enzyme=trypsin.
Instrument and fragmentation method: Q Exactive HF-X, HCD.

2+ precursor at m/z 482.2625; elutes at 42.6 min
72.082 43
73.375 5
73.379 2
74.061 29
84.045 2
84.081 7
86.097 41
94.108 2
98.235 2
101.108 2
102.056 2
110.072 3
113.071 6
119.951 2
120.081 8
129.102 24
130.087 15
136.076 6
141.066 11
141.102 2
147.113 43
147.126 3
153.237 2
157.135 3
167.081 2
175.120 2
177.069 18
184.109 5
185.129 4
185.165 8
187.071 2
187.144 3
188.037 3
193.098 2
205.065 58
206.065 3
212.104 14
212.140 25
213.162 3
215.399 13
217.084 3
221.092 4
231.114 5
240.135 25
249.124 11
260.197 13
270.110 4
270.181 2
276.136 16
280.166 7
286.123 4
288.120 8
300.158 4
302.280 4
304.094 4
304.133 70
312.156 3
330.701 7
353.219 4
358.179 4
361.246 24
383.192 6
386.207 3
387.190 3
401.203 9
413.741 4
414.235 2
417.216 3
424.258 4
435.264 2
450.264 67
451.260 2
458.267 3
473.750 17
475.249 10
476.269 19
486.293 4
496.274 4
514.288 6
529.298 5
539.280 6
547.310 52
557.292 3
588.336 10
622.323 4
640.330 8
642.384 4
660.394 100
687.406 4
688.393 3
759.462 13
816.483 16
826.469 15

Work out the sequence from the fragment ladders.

The neutral mass of the precursor (m/z 482.2625, 2+) is 962.510 Da.

y series, C-terminal end first, starting from the mass of water plus a proton (19.018):
y1 147.113: +128.095 = K
y2 260.197: +113.084 = L/I
y3 361.246: +101.049 = T
y4 476.269: +115.023 = D
y5 547.310: +71.041 = A
y6 660.394: +113.084 = L/I
y7 759.462: +99.068 = V
y8 816.483: +57.021 = G
From the final y ion to the whole peptide (MH+): 147.03 = M(+15.99)

b series, read from the N-terminus, beginning at a proton (1.007):
b2 205.065: +204.058 = possibly G + M(+15.99)
b3 304.133: +99.068 = V
b4 417.216: +113.083 = L/I

The matched sequence, M[Oxidation]GVLADTLK, has a theoretical mass of 962.511 Da. The steps do not tell L from I, so the letters chosen there are not shown by the ladders.

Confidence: 99%
Annotated peaks: y1 +K (147.113); y2 +L (260.197); y3 +T (361.246); y4 +D (476.269); y5 +A (547.310); y6 +L (660.394); y6++ (330.701); y7 +V (759.462); y8 +G (816.483); b2 +M[Oxidation]G (205.065); b3 +V (304.133); b4 +L (417.216); y1-H2O (129.102); y1-NH3 (130.087); y5-H2O (529.298); y6-H2O (642.384); b2-CH4SO (141.066); b3-CH4SO (240.135); b3-H2O (286.123); b4-CH4SO (353.219); b5-CH4SO (424.258); b6-CH4SO (539.280); b7-CH4SO (640.330); a2 (177.069); a3 (276.136); p-CH4SO++ (450.264); p-NH3++ (473.750); internal-LA-CO (157.135); internal-LA (185.129); internal-VL-CO (185.165); internal-AD (187.071); internal-VL (213.162); internal-DT (217.084); internal-ADT-H2O (270.110); internal-GVL (270.181); internal-ADT (288.120); internal-LAD (300.158); internal-LADT (401.203); imm(V) (72.082); imm(T) (74.061); imm(K-NH3) (84.081); imm(L/I) (86.097); imm(K) (101.108)